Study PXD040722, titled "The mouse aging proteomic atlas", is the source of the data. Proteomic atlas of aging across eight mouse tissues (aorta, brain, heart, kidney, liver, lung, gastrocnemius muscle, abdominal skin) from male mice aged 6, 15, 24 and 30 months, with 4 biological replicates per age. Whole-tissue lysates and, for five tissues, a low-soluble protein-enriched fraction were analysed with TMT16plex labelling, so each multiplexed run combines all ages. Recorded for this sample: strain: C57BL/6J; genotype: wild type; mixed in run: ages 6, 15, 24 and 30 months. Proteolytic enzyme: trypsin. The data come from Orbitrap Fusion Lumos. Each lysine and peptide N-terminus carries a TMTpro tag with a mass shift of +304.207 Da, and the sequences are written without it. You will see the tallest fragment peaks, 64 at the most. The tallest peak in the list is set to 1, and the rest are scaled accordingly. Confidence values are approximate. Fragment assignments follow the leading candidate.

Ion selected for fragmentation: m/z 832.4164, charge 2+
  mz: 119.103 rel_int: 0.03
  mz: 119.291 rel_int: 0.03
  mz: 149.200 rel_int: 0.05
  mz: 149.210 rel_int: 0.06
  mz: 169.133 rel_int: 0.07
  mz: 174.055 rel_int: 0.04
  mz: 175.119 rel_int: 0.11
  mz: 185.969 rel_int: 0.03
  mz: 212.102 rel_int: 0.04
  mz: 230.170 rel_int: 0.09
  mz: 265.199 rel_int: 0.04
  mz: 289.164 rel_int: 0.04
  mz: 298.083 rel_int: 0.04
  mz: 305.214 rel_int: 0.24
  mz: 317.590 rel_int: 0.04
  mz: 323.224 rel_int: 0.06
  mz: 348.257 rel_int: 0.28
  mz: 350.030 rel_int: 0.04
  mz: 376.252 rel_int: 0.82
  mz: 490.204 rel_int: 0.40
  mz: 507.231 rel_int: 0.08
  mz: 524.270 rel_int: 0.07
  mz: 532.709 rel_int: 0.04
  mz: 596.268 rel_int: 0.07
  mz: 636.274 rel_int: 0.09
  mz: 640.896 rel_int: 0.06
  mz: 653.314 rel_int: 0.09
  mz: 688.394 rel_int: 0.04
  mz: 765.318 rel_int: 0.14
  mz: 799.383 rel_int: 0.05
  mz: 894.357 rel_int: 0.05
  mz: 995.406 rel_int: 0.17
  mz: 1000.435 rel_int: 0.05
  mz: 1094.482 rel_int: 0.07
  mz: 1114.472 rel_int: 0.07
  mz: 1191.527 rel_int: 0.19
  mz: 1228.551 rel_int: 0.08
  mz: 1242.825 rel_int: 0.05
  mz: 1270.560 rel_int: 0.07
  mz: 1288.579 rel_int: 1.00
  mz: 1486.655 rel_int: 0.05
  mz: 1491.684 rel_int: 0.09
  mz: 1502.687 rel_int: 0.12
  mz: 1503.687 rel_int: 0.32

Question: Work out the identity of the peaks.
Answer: 175.119 = y1, 289.164 = y2, 507.231 = y3, 636.274 = y4, 765.318 = y5, 894.357 = y6, 995.406 = y7, 1094.482 = y8, 1191.527 = y9, 596.268 = y9^2+, 1288.579 = y10, 376.252 = b1, 490.204 = y3-NH3, 1270.560 = y10-H2O, 348.257 = a1, 524.270 = internal PPVTE, 653.314 = internal PPVTEE, 305.214 = tag ion

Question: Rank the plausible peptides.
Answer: APPVTEEEW[+31.9898]NR
Probability correct: 0.90

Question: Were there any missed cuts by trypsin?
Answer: It has none.

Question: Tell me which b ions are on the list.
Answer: b1.